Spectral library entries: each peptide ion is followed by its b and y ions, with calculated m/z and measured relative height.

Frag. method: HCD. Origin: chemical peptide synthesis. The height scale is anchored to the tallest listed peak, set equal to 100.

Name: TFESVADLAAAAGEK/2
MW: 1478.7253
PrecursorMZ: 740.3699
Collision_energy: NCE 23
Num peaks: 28
147.113 3 y1
249.123 47 b2
276.155 1 y2
333.177 10 y3
378.166 27 b3
404.214 10 y4
465.198 14 b4
475.251 14 y5
508.275 1 y11++
551.791 1 y12++
564.266 13 b5
616.312 12 y13++
617.325 29 y7
635.304 6 b6
689.846 4 y14++
730.409 13 y8
750.330 5 b7
845.436 39 y9
863.415 5 b8
916.473 100 y10
934.452 4 b9
1005.489 3 b10
1015.542 19 y11
1076.526 2 b11
1102.574 34 y12
1147.563 2 b12
1231.616 32 y13
1333.627 1 b14

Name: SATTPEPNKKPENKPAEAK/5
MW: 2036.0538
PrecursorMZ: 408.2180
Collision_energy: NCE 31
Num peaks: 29
147.113 36 y1
159.076 55 b2
218.150 59 y2
258.145 27 y5++
260.124 4 b3
322.192 6 y6++
328.510 4 y9+++
347.193 9 y3
361.172 7 b4
379.214 7 y7++
418.230 14 y4
451.921 7 y12+++
458.225 4 b5
484.272 49 y13+++
492.261 38 y9++
515.282 100 y5
527.286 2 y14+++
556.309 19 y10++
559.637 18 y15+++
593.320 3 y16+++
620.356 13 y11++
643.377 5 y6
677.378 15 y12++
725.904 74 y13++
757.420 16 y7
790.426 6 y14++
886.463 5 y8
983.516 72 y9
1111.611 12 y10

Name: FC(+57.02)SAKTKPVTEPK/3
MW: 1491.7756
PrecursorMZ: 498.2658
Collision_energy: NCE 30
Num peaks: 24
147.113 10 y1
244.166 72 y2
287.166 6 y5++
308.106 31 b2
335.692 40 y6++
373.208 1 y3
395.138 3 b3
399.740 4 y7++
412.210 8 b7++
450.263 2 y8++
466.175 2 b4
474.256 13 y4
514.311 8 y9++
549.830 10 y10++
573.324 8 y5
593.346 100 y11++
594.270 2 b5
625.316 15 b11++
670.377 55 y6
673.361 71 y12++
695.318 6 b6
798.472 4 y7
823.413 8 b7
899.520 10 y8

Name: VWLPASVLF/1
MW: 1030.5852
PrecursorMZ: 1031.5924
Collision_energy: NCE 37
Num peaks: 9
166.086 3 y1
279.170 19 y2
286.155 100 b2
399.239 9 b3
496.292 3 b4
567.329 3 b5
633.361 2 y6
654.361 2 b6
753.429 1 b7

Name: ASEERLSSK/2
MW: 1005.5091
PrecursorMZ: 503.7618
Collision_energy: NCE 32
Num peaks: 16
147.113 100 y1
159.076 14 b2
234.145 17 y2
287.135 5 b5++
321.177 8 y3
360.206 16 y6++
424.727 11 y7++
468.243 58 y8++
573.263 7 b5
590.362 6 y5
686.347 11 b6
719.405 18 y6
773.379 20 b7
848.447 26 y7
860.411 23 b8
935.479 16 y8